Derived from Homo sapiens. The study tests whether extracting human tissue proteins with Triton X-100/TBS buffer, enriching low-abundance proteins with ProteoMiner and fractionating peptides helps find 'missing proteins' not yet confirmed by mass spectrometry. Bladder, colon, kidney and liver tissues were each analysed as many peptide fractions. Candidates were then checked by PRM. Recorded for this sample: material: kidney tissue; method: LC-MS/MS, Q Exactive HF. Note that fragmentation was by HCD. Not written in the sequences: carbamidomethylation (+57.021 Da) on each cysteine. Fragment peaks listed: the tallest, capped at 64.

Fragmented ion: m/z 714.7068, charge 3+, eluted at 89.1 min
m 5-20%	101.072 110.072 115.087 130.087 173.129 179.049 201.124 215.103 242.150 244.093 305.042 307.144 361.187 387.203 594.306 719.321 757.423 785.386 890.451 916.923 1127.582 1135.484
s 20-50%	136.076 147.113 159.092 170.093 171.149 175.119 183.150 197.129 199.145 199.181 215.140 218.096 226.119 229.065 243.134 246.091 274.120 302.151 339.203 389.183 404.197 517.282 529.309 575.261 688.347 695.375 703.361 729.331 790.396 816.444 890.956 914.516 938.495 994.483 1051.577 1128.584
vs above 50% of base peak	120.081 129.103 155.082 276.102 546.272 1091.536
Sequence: ELQDKVPQLPGFSWIKPC
Certainty: 0.99
Modifications: only the fixed ones; Chemical formula: C99H152N24O27S; Calculated monoisotopic mass: 2141.0979 Da; Error: +0.3 ppm; Bonds covered: 10 of 17; Protein: Arginase-2, mitochondrial (ARG2, P78540); Protein positions: 170-187; Taxon: Homo sapiens; Neutral mass: 2141.099 Da
Ion assignments:
179.049 → y1
276.102 → y2
404.197 → y3
517.282 → y4
703.361 → y5
790.396 → y6
994.483 → y8
1091.536 → y9
546.272 → y9^2
243.134 → b2
938.495 → b8
1051.577 → b9
594.306 → y10-17^2
695.375 → b6-18
215.140 → a2
302.151 → internal PGF
339.203 → internal PQL
387.203 → internal SWI
389.183 → internal PGFS
575.261 → internal PGFSW
688.347 → internal PGFSWI
101.072 → imm Q
120.081 → imm F
159.092 → imm W